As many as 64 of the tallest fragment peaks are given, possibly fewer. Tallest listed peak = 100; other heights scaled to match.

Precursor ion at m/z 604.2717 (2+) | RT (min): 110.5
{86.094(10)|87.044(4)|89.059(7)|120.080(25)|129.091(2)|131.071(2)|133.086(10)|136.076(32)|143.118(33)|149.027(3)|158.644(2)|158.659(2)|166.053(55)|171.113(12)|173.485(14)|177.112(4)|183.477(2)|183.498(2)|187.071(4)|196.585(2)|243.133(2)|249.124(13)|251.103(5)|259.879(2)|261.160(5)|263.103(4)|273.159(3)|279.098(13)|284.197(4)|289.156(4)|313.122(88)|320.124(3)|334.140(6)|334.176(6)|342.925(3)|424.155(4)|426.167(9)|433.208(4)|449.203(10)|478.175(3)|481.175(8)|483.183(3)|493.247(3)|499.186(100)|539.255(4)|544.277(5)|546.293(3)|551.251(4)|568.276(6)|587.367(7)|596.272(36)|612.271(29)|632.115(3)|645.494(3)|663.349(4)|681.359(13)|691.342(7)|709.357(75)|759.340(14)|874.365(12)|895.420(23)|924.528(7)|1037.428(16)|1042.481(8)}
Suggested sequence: GIYDFIGEFM(ox) [near certain]
Modifications: oxidation on M10
Formula: C57H78N10O17S
Precursor error: +1.8 ppm
Backbone bonds with an ion: 7 of 9
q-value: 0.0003
Source protein: BOS complex subunit TMEM147 (TMEM147, Q9BVK8)
Location: 63-72
Organism: Homo sapiens
Precursor neutral mass: 1206.529 Da
Order not shown by the fragments: G1-I2, G7-E8
Peak annotations: 86.094 imm. L/I | 120.080 imm. F | 136.076 imm. Y | 143.118 a2 | 166.053 y1 | 171.113 b2 | 187.071 int. GE | 249.124 y2-CH4SO | 251.103 int. YD-CO | 261.160 int. FI | 263.103 int. DF | 279.098 int. YD | 313.122 y2 | 334.140 int. GEF | 334.176 b3 | 424.155 y3-H2O | 426.167 int. YDF | 433.208 int. DFIG | 449.203 b4 | 481.175 y4-H2O | 499.186 y4 | 568.276 a5 | 596.272 b5 | 612.271 y5 | 681.359 a6 | 691.342 b6-H2O | 709.357 b6 | 759.340 y6 | 874.365 y7 | 895.420 b8 | 1037.428 y8 | 1042.481 b9

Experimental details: Origin (species): Homo sapiens. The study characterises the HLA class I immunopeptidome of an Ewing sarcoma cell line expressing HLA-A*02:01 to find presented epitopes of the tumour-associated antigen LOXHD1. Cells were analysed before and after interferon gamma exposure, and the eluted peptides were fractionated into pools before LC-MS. The sample: run type: fraction series; strain: SK-N-MC expressing HLA-A*02:01; material: cells; health: Ewing sarcoma; treatment: untreated; extract: HLA class I peptides (bb7.2 immunoprecipitation); fraction: 7. Proteolytic digestion was not part of the sample preparation. Data acquired on Orbitrap Fusion.